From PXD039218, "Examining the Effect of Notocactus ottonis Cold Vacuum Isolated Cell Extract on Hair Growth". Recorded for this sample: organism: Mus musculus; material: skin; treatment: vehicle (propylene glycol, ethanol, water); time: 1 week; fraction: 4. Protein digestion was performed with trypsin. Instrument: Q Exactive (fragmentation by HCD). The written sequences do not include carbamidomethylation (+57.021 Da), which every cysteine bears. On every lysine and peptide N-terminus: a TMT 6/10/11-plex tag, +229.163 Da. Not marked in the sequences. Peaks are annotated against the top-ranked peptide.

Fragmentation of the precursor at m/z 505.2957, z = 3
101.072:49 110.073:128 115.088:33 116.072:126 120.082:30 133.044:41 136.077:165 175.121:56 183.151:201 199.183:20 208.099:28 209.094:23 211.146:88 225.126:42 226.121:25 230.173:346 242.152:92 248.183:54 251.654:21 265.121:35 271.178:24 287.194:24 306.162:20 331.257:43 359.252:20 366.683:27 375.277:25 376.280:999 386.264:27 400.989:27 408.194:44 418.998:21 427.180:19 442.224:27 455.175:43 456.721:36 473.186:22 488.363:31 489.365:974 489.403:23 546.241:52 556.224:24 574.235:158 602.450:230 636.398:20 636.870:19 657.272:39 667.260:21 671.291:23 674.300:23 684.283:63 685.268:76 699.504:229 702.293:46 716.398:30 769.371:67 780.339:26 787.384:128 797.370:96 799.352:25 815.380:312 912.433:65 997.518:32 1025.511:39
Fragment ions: -
Putative IDs: no peptide assigned
Observed mass: 1512.865 Da